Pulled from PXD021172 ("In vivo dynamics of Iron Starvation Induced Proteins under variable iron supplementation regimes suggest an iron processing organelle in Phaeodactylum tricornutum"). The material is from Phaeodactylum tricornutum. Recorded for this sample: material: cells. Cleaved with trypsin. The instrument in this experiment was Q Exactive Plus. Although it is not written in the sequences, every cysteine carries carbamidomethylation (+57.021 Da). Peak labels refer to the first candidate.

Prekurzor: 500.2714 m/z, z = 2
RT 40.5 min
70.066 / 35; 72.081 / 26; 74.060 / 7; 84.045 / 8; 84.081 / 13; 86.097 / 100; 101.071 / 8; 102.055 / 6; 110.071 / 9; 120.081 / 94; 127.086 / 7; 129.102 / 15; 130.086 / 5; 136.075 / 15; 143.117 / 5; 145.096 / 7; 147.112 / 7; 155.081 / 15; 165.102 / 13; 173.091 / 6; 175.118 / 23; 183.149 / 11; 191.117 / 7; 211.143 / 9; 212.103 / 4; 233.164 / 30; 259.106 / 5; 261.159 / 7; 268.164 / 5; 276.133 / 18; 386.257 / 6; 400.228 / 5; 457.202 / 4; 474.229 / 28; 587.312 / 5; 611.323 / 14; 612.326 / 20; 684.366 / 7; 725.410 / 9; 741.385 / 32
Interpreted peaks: y1 175.118; y4 400.228; y6 611.323; b2 276.133; b2-NH3 259.106; LP-CO internal 183.149; LP internal 211.143; PN internal 212.103; immonium P 70.066; immonium Q-NH3 84.045; immonium L/I 86.097; immonium Q 101.071; immonium F 120.081
Best match: FQLPNPAGR
Est. probability: 95%
Competing matches: -
Elemental formula: C45H70N14O12; Mass error: -1.5 ppm; Matched intensity: 51%; Cleavages seen: 4 of 8; From protein: Metacaspase (PHATRDRAFT_48151, B7G659); Taxon: Phaeodactylum tricornutum; Residues the ladder does not order: F1-Q2, P4-N5, P6-G8